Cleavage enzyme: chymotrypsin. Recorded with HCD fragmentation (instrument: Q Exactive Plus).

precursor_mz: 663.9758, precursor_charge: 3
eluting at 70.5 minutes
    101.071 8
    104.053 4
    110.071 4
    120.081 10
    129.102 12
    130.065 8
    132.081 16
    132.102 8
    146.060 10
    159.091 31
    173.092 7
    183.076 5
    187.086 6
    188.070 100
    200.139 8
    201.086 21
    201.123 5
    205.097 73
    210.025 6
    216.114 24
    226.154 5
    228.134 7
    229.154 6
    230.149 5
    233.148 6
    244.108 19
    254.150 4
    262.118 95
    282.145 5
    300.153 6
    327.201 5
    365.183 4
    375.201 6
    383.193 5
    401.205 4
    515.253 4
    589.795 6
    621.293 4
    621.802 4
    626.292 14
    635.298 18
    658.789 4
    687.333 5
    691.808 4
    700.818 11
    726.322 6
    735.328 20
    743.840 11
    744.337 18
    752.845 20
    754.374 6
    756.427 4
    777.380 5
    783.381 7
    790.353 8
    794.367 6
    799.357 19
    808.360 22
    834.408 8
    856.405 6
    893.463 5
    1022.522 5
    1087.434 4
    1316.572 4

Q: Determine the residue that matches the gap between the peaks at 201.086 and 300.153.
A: The gap is 99.067, which matches valine (V), residue mass 99.068.

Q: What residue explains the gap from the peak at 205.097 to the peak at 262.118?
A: The gap equals 57.021 and corresponds to glycine (G), which has a residue mass of 57.021.

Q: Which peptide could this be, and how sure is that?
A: EAVTKNIHESC[Carbamidomethyl]MSQIGW (confidence 0.99)

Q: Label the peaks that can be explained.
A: 101.071: immonium Q | 104.053: immonium M | 110.071: immonium H | 159.091: immonium W | 173.092: a2+ | 183.076: b2-H2O+ | 187.086: y1-H2O+ | 200.139: NI-CO internal | 201.086: b2+ | 201.123: VT internal | 205.097: y1+ | 228.134: NI internal | 230.149: TK internal | 244.108: y2-H2O+ | 262.118: y2+ | 282.145: b3-H2O+ | 300.153: b3+ | 375.201: y3+ | 383.193: b4-H2O+ | 401.205: b4+ | 626.292: b11-H2O++ | 635.298: b11++ | 691.808: b12-H2O++ | 700.818: b12++ | 735.328: b13-H2O++ | 744.337: b13++ | 756.427: b7+ | 799.357: b14-H2O++ | 808.360: b14++ | 1022.522: b9+

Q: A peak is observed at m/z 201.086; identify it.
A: The m/z 201.086 peak is b2+, meaning the first 2 residues (EA), charge 1+.

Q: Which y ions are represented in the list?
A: y1, y2 and y3.